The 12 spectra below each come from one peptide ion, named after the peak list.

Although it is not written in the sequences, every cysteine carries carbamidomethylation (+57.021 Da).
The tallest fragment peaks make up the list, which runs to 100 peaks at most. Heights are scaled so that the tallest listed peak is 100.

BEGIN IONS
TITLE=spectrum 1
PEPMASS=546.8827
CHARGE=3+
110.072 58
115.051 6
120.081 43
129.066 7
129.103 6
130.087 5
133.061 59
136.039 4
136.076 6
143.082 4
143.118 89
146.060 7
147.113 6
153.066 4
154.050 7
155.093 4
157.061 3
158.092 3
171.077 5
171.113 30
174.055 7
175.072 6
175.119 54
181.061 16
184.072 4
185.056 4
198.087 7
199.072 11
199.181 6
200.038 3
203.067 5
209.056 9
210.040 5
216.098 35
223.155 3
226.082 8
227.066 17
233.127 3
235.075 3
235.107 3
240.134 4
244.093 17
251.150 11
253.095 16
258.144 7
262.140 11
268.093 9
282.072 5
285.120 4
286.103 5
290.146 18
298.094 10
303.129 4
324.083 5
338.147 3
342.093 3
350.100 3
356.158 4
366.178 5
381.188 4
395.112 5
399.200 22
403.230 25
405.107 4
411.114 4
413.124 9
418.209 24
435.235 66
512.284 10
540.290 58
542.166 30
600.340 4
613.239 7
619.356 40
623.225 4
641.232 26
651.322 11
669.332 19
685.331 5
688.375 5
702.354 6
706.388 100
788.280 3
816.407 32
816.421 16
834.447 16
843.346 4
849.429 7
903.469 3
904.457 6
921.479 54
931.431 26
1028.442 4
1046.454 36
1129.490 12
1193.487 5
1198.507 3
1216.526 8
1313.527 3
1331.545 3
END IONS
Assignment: DQDSM[+15.9949]DDFEHLDR (prob. 99%)
Share of listed intensity explained: 35%; Backbone bonds with an ion: 10 of 12
Marked peaks: y1 at 175.119, y2 at 290.146, y3 at 403.230, y4 at 540.290, y5 at 669.332, y6 at 816.407, y7 at 931.431, y8 at 1046.454, y9 at 1193.487, b2 at 244.093, y1-NH3 at 158.092, y5-H2O at 651.322, y8-H2O at 1028.442, y9-CH4SO at 1129.490, y10-CH4SO at 1216.526, y11-CH4SO at 1331.545, b2-H2O at 226.082, b2-NH3 at 227.066, b3-NH3 at 342.093, a2 at 216.098, int(DSM[+15.9949]) at 350.100, int(HLD) at 366.178, imm H at 110.072, imm F at 120.081

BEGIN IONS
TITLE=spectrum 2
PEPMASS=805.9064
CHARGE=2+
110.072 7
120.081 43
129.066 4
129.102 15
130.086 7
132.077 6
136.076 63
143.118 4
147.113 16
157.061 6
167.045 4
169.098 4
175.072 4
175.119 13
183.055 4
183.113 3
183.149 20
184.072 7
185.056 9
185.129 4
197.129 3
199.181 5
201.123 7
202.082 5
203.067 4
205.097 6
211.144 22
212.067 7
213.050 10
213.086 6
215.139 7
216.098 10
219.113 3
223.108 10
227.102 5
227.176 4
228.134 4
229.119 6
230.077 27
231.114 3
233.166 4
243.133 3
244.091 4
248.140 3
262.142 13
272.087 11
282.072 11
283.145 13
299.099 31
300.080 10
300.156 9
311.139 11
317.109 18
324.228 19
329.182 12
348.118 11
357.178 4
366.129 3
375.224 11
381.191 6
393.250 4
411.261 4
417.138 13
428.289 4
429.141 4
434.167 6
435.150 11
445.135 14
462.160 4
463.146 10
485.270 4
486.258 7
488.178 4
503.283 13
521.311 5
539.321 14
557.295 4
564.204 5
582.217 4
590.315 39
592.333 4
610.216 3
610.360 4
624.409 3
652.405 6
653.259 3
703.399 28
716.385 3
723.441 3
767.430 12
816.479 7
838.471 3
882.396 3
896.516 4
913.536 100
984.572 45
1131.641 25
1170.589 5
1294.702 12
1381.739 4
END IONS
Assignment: NDSYFAPILSQLDK (prob. 99%)
Share of listed intensity explained: 74%; Backbone bonds with an ion: 12 of 13
Marked peaks: y1 at 147.113, y2 at 262.142, y3 at 375.224, y4 at 503.283, y5 at 590.315, y6 at 703.399, y7 at 816.479, y8 at 913.536, y9 at 984.572, y10 at 1131.641, y11 at 1294.702, y12 at 1381.739, b2 at 230.077, b3 at 317.109, y1-H2O at 129.102, y1-NH3 at 130.086, y4-H2O at 485.270, y4-NH3 at 486.258, y8-NH3 at 896.516, b2-H2O at 212.067, b2-NH3 at 213.050, b3-H2O at 299.099, b3-NH3 at 300.080, b4-H2O at 462.160, b4-NH3 at 463.146, b5-NH3 at 610.216, a2 at 202.082, int(AP) at 169.098, int(DS-CO) at 175.072, int(LS-H2O) at 183.113, int(PI-CO) at 183.149, int(DS-H2O) at 185.056, int(IL-CO) at 199.181, int(LS) at 201.123, int(DS) at 203.067, int(PI) at 211.144, int(SQ) at 216.098, int(FA) at 219.113, int(IL) at 227.176, int(LD) at 229.119, int(YF-CO) at 283.145, int(YF) at 311.139, int(PIL) at 324.228, int(LSQ) at 329.182, int(DSY-H2O) at 348.118, int(QLD) at 357.178, int(DSY) at 366.129, int(PILS) at 411.261, int(PILSQ) at 539.321, int(PILSQL) at 652.405, imm F at 120.081, imm Y at 136.076

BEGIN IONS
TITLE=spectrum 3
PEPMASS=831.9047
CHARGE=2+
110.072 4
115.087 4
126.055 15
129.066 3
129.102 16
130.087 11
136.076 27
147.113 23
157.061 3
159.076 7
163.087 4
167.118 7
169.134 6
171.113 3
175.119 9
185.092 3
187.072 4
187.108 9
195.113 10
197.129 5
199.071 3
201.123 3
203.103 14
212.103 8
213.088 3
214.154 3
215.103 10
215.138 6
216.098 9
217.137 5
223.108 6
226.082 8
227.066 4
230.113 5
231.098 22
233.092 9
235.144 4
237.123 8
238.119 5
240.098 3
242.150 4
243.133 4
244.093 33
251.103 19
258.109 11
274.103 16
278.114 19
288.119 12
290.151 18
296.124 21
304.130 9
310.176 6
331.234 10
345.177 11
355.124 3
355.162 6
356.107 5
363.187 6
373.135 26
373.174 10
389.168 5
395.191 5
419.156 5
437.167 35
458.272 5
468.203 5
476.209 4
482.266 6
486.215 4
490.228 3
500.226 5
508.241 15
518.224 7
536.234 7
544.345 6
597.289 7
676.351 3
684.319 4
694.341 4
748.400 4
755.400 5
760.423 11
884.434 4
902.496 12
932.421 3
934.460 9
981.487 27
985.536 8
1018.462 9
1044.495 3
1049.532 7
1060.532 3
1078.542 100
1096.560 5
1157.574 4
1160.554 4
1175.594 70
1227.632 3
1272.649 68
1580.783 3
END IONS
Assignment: NEELQM[+15.9949]AASENVALK (prob. 99%)
Share of listed intensity explained: 22%; Backbone bonds with an ion: 9 of 14
Marked peaks: y1 at 147.113, y3 at 331.234, y5 at 544.345, y7 at 760.423, y9 at 902.496, y10 at 1049.532, b2 at 244.093, b3 at 373.135, b4 at 486.215, y1-H2O at 129.102, y1-NH3 at 130.087, y10-CH4SO at 985.536, y11-NH3 at 1160.554, b2-H2O at 226.082, b2-NH3 at 227.066, b3-H2O at 355.124, b3-NH3 at 356.107, a2 at 216.098, int(AAS-H2O) at 212.103, int(AAS) at 230.113, int(ASE) at 288.119, int(ELQM[+15.9949]) at 518.224

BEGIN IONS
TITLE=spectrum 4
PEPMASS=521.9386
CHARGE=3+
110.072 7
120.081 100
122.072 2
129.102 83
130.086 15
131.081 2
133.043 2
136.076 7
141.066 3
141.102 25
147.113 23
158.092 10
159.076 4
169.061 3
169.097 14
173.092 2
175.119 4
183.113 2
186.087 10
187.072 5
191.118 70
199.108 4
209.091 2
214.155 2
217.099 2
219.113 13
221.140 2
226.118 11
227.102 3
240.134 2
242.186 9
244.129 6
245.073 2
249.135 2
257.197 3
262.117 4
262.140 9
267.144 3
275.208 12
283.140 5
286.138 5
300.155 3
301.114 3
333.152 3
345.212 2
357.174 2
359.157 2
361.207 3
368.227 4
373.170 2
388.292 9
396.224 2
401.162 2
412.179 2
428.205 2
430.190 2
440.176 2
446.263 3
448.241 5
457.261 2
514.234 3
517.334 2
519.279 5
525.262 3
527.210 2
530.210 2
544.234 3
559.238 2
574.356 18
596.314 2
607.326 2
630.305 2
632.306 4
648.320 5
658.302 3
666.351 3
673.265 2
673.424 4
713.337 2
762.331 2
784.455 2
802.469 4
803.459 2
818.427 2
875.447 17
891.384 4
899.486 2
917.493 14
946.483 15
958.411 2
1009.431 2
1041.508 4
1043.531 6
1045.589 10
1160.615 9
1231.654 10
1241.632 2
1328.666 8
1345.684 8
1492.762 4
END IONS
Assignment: AFNADKDEVGELKK (prob. 99%)
Share of listed intensity explained: 67%; Backbone bonds with an ion: 13 of 13
Marked peaks: y1 at 147.113, y2 at 275.208, y3 at 388.292, y4 at 517.334, y5 at 574.356, y6 at 673.424, y7 at 802.469, y8 at 917.493, y9 at 1045.589, y10 at 1160.615, y11 at 1231.654, y12 at 1345.684, y13 at 1492.762, b2 at 219.113, b3 at 333.152, b8 at 891.384, y1-H2O at 129.102, y1-NH3 at 130.086, y2-H2O at 257.197, y7-H2O at 784.455, y8-H2O at 899.486, y11-H2O 2+ at 607.326, y12-NH3 at 1328.666, a2 at 191.118, int(NA-CO) at 158.092, int(AD-CO) at 159.076, int(NA) at 186.087, int(AD) at 187.072, int(LK) at 242.186, int(DK) at 244.129, int(FN) at 262.117, int(EVG) at 286.138, int(GEL) at 300.155, int(NAD) at 301.114, int(DKD) at 359.157, int(KDE) at 373.170, int(ADKD) at 430.190, imm F at 120.081

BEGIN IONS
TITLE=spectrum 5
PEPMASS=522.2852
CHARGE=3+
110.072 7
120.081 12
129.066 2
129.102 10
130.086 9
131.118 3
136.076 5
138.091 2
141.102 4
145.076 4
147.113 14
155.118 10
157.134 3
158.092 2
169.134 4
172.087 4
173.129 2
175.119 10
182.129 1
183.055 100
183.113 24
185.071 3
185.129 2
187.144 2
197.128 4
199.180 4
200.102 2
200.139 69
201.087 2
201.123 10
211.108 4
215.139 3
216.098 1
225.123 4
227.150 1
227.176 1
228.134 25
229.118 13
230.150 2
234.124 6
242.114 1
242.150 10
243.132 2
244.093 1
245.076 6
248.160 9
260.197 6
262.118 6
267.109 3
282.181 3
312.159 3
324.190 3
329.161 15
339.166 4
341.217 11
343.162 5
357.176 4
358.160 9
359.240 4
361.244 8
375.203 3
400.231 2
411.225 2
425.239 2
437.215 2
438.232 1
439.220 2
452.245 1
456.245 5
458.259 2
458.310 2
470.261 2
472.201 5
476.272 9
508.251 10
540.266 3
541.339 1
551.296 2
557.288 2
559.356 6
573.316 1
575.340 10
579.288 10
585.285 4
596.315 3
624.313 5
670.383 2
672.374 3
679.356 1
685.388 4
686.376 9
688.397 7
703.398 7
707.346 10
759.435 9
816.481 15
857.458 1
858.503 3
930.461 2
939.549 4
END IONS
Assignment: HEGLAAQVAETVALR (prob. 90%)
Share of listed intensity explained: 14%; Backbone bonds with an ion: 11 of 14
Marked peaks: y1 at 175.119, y3 at 359.240, y4 at 458.310, y5 at 559.356, y6 at 688.397, y7 at 759.435, y8 at 858.503, b2 at 267.109, b4 at 437.215, b5 at 508.251, b6 at 579.288, b7 at 707.346, y1-NH3 at 158.092, y6-H2O at 670.383, a6 at 551.296, a7 at 679.356, imm H at 110.072

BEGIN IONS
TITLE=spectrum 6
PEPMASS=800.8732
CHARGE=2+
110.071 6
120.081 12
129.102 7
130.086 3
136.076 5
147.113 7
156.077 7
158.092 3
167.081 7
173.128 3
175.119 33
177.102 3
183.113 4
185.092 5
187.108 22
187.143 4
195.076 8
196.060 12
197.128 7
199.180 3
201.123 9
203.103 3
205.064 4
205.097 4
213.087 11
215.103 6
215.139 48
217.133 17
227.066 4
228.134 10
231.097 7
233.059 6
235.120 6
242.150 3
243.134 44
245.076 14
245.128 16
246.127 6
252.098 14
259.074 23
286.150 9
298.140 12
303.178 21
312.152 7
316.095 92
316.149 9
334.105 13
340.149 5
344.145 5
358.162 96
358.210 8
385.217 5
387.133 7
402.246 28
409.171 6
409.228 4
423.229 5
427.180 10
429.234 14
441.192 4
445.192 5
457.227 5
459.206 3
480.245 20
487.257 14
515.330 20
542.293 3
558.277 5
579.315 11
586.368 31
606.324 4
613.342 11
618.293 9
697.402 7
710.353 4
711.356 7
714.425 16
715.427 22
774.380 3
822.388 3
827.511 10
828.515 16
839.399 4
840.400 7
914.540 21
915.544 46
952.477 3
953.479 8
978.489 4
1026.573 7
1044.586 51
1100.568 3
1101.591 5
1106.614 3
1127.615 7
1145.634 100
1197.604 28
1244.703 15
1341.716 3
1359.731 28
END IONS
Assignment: EM[+15.9949]GAPFIEMVGFEK (prob. 99%)
Share of listed intensity explained: 16%; Backbone bonds with an ion: 8 of 13
Marked peaks: y1 at 147.113, y3 at 423.229, y4 at 480.245, y5 at 579.315, y6 at 710.353, y7 at 839.399, y8 at 952.477, b3 at 334.105, y1-H2O at 129.102, y1-NH3 at 130.086, b2-CH4SO at 213.087, b2-H2O at 259.074, b3-H2O at 316.095, b4-H2O at 387.133, imm F at 120.081

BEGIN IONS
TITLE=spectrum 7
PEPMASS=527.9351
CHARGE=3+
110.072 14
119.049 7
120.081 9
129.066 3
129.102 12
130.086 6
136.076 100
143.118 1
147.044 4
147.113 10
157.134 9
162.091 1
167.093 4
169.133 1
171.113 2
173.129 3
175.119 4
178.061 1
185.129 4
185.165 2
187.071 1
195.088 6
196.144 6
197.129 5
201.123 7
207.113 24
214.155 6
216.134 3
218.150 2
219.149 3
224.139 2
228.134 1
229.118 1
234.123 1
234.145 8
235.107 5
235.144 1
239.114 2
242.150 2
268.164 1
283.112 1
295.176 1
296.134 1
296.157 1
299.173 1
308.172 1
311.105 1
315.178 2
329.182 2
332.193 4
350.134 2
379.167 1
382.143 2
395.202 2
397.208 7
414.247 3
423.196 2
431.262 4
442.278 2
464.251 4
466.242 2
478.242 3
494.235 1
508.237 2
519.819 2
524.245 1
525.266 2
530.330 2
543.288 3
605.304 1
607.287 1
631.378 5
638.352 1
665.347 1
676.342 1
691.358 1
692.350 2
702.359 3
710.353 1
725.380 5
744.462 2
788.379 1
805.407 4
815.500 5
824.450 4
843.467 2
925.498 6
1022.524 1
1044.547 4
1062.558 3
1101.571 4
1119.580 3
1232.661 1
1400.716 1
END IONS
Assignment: YADIGHTVSLQYSK (prob. 99%)
Share of listed intensity explained: 66%; Backbone bonds with an ion: 12 of 13
Marked peaks: y1 at 147.113, y2 at 234.145, y3 at 397.208, y4 at 525.266, y5 at 638.352, y6 at 725.380, y7 at 824.450, y8 at 925.498, y9 at 1062.558, y10 at 1119.580, y11 at 1232.661, b2 at 235.107, b3 at 350.134, y1-H2O at 129.102, y1-NH3 at 130.086, y2-H2O at 216.134, y4-NH3 at 508.237, y9-H2O at 1044.547, y10-H2O at 1101.571, y12-H2O 2+ at 665.347, y13-H2O at 1400.716, a2 at 207.113, int(IG-CO) at 143.118, int(GH-CO) at 167.093, int(IG) at 171.113, int(TV-CO) at 173.129, int(AD) at 187.071, int(GH) at 195.088, int(TV) at 201.123, int(LQ-CO) at 214.155, int(DI) at 229.118, int(HT) at 239.114, int(LQ) at 242.150, int(GHT) at 296.134, int(IGH) at 308.172, int(SLQ) at 329.182, int(GHTV) at 395.202, int(DIGH) at 423.196, imm H at 110.072, imm Y at 136.076

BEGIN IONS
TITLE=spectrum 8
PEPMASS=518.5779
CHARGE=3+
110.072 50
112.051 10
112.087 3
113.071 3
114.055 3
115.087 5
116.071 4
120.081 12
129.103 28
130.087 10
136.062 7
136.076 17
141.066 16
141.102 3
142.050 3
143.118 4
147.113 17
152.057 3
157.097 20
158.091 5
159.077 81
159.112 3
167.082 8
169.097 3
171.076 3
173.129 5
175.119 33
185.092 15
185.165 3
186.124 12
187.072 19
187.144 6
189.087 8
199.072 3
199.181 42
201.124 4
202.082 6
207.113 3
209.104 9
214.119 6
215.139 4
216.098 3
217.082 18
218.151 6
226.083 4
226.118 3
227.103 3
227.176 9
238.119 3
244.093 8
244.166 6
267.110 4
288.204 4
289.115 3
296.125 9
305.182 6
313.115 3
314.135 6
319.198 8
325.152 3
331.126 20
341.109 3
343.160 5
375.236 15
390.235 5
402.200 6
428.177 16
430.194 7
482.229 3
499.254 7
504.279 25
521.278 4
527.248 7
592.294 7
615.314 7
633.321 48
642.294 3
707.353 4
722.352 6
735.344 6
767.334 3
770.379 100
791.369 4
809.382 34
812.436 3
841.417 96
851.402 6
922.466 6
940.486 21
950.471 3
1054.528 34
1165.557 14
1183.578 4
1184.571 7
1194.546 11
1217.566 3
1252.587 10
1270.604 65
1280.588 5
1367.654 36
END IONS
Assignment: DAPSENVAHEESLR (prob. 99%)
Share of listed intensity explained: 69%; Backbone bonds with an ion: 12 of 13
Marked peaks: y1 at 175.119, y2 at 288.204, y3 at 375.236, y4 at 504.279, y5 at 633.321, y6 at 770.379, y7 at 841.417, y8 at 940.486, y9 at 1054.528, y10 at 1183.578, y10 2+ at 592.294, y11 at 1270.604, y12 at 1367.654, b2 at 187.072, y1-NH3 at 158.091, y5-H2O at 615.314, y10-H2O at 1165.557, y11-H2O at 1252.587, a2 at 159.077, int(AP-CO) at 141.102, int(PS-CO) at 157.097, int(PS-H2O) at 167.082, int(AP) at 169.097, int(SL-CO) at 173.129, int(PS) at 185.092, int(NV-CO) at 186.124, int(SE-CO) at 189.087, int(SE-H2O) at 199.072, int(SL) at 201.124, int(AH) at 209.104, int(NV) at 214.119, int(EN-CO) at 216.098, int(SE) at 217.082, int(EN-H2O) at 226.083, int(EN) at 244.093, int(HE) at 267.110, int(PSE-H2O) at 296.125, int(SEN-H2O) at 313.115, int(PSE) at 314.135, int(ENV-H2O) at 325.152, int(SEN) at 331.126, int(ENV) at 343.160, int(PSEN) at 428.177, int(SENV) at 430.194, int(PSENV) at 527.248, imm H at 110.072, imm R-NH3 at 112.087

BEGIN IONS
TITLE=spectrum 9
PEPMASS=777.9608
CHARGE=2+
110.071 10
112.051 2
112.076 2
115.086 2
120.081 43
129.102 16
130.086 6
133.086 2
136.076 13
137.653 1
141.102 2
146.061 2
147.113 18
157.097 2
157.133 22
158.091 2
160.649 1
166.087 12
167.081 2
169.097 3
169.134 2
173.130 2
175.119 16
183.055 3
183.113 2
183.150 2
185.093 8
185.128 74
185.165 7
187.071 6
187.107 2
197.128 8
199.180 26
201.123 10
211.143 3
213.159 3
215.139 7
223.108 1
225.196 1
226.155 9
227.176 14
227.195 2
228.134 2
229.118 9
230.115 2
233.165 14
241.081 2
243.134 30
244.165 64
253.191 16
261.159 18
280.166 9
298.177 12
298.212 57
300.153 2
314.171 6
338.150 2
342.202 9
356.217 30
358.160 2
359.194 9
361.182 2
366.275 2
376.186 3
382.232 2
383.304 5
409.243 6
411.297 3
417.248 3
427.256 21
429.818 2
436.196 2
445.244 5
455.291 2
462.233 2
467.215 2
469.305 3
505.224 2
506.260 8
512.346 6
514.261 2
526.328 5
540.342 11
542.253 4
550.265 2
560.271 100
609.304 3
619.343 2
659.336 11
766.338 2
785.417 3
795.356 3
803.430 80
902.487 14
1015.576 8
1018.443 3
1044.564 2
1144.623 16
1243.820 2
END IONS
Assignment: LALIELVPSLFDPK (prob. 99%)
Share of listed intensity explained: 79%; Backbone bonds with an ion: 10 of 13
Marked peaks: y1 at 147.113, y2 at 244.165, y3 at 359.194, y4 at 506.260, y5 at 619.343, y7 at 803.430, y9 at 1015.576, y10 at 1144.623, b2 at 185.128, b3 at 298.212, b4 at 411.297, b5 at 540.342, y1-H2O at 129.102, y1-NH3 at 130.086, y2-H2O at 226.155, y7-H2O at 785.417, a2 at 157.133, a4 at 383.304, a5 at 512.346, int(PS-CO) at 157.097, int(PS-H2O) at 167.081, int(VP-CO) at 169.134, int(SL-CO) at 173.130, int(SL-H2O) at 183.113, int(PS) at 185.093, int(LV-CO) at 185.165, int(VP) at 197.128, int(LI-CO) at 199.180, int(SL) at 201.123, int(LV) at 213.159, int(IE-CO) at 215.139, int(LI) at 227.176, int(LF-CO) at 233.165, int(IE) at 243.134, int(LF) at 261.159, int(PSL-H2O) at 280.166, int(PSL) at 298.177, int(ELV) at 342.202, int(LIE) at 356.217, int(LFD) at 376.186, int(ALIE) at 427.256, int(PSLF) at 445.244, int(LIEL) at 469.305, int(PSLFD) at 560.271, imm F at 120.081

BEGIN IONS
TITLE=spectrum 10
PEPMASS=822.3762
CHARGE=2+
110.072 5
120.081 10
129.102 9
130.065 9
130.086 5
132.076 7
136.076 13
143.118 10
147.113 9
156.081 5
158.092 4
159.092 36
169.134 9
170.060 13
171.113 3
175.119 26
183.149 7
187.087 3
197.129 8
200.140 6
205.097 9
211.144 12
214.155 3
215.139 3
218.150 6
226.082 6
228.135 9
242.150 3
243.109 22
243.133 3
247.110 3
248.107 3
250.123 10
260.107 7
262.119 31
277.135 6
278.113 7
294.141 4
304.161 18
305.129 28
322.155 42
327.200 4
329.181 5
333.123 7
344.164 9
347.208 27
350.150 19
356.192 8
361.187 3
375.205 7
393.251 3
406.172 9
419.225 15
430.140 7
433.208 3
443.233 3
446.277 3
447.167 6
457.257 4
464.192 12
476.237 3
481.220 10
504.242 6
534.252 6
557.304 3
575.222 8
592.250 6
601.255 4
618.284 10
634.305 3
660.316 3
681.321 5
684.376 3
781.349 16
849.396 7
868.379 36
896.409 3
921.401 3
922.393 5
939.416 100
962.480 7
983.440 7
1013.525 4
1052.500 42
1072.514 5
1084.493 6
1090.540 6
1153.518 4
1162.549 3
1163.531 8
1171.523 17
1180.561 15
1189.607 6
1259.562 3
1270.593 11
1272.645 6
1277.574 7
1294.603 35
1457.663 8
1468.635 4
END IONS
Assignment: WYNQIASYNAEER (prob. 99%)
Share of listed intensity explained: 53%; Backbone bonds with an ion: 12 of 12
Marked peaks: y1 at 175.119, y2 at 304.161, y3 at 433.208, y4 at 504.242, y5 at 618.284, y6 at 781.349, y7 at 868.379, y8 at 939.416, y9 at 1052.500, y10 at 1180.561, y11 at 1294.603, y12 at 1457.663, b2 at 350.150, b3 at 464.192, b4 at 592.250, y1-NH3 at 158.092, y5-NH3 at 601.255, y8-H2O at 921.401, y8-NH3 at 922.393, y10-H2O at 1162.549, y10-NH3 at 1163.531, y11-NH3 at 1277.574, b3-NH3 at 447.167, b4-NH3 at 575.222, a2 at 322.155, int(QI-CO) at 214.155, int(QI) at 242.150, int(NQ) at 243.109, int(YN) at 278.113, int(NQI) at 356.192, int(YNQ) at 406.172, imm Y at 136.076, imm W at 159.092

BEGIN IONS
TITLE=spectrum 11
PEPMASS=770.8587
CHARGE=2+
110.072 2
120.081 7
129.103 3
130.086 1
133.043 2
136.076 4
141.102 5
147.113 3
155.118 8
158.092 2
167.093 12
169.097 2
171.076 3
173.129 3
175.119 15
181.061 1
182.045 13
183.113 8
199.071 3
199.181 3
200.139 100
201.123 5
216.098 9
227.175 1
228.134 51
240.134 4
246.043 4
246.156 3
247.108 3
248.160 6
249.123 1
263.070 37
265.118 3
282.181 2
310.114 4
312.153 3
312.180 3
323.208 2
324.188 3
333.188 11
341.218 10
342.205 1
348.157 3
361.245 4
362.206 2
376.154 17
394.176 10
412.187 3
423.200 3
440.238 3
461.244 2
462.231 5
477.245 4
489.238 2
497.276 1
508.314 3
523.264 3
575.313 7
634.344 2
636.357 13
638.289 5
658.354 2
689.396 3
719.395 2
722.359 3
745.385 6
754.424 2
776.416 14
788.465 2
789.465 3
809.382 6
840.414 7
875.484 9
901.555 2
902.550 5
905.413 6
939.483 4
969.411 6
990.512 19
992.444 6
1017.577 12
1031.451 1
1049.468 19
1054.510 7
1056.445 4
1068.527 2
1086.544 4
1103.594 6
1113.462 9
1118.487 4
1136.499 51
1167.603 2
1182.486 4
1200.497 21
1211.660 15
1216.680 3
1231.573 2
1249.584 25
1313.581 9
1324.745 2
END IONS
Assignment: NIISGSCSM[+15.9949]LESAR (prob. 99%)
Share of listed intensity explained: 50%; Backbone bonds with an ion: 11 of 13
Marked peaks: y1 at 175.119, y2 at 246.156, y3 at 333.188, y4 at 462.231, y5 at 575.313, y7 at 809.382, y8 at 969.411, y9 at 1056.445, y10 at 1113.462, y11 at 1200.497, y12 at 1313.581, b2 at 228.134, b3 at 341.218, y1-NH3 at 158.092, y6-CH4SO at 658.354, y7-CH4SO at 745.385, y8-CH4SO at 905.413, y9-CH4SO at 992.444, y10-CH4SO at 1049.468, y11-CH4SO at 1136.499, y11-H2O at 1182.486, y12-CH4SO at 1249.584, b3-H2O at 323.208, b3-NH3 at 324.188, a2 at 200.139, int(SM[+15.9949]L) at 348.157, imm C(cam) at 133.043

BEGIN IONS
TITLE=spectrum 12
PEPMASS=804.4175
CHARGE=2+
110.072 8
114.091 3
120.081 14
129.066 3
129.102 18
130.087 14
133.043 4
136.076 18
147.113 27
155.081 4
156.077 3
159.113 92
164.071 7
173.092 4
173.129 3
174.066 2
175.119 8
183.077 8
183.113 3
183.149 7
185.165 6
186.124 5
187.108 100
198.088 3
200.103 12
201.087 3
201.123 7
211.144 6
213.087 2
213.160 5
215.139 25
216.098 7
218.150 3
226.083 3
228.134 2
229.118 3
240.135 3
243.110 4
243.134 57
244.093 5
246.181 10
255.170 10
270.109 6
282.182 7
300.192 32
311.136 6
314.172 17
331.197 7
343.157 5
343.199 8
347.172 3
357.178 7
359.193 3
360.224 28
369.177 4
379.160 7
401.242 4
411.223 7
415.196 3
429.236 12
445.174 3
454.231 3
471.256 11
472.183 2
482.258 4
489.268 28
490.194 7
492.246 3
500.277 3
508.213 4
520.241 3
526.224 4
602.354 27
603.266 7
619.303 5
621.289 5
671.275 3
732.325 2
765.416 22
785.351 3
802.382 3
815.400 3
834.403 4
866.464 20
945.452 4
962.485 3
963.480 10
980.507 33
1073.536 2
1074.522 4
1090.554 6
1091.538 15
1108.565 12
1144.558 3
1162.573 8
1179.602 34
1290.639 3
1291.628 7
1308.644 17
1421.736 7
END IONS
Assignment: SVLEAQNTYLENVK (prob. 99%)
Share of listed intensity explained: 79%; Backbone bonds with an ion: 12 of 13
Marked peaks: y1 at 147.113, y2 at 246.181, y3 at 360.224, y4 at 489.268, y5 at 602.354, y6 at 765.416, y7 at 866.464, y8 at 980.507, y9 at 1108.565, y10 at 1179.602, y11 at 1308.644, y12 at 1421.736, b2 at 187.108, b3 at 300.192, b4 at 429.236, b5 at 500.277, y1-H2O at 129.102, y1-NH3 at 130.087, y3-NH3 at 343.199, y4-H2O at 471.256, y8-NH3 at 963.480, y9-H2O at 1090.554, y9-NH3 at 1091.538, y10-NH3 at 1162.573, y11-H2O at 1290.639, y11-NH3 at 1291.628, b3-H2O at 282.182, b4-H2O at 411.223, b5-H2O at 482.258, a2 at 159.113, a4 at 401.242, int(EA-CO) at 173.092, int(EA-H2O) at 183.077, int(VL-CO) at 185.165, int(NT-H2O) at 198.088, int(AQ) at 200.103, int(EA) at 201.087, int(VL) at 213.160, int(LE-CO) at 215.139, int(NT) at 216.098, int(EN-H2O) at 226.083, int(QN) at 243.110, int(LE) at 243.134, int(EN) at 244.093, int(LEA) at 314.172, int(LEN) at 357.178, int(NTY) at 379.160, int(AQNT) at 415.196, int(NTYL) at 492.246, int(YLEN) at 520.241, imm Y at 136.076

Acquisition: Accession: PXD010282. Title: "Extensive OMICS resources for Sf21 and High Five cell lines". The study's record names Spodoptera frugiperda and Trichoplusia ni. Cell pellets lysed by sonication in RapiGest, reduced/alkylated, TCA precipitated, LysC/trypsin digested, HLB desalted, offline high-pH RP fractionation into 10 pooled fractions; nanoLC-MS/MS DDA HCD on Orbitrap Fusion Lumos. The proteins underwent trypsin digestion. The peak lists were processed by MaxQuant, which moves fragments of known charge to their 1+ m/z.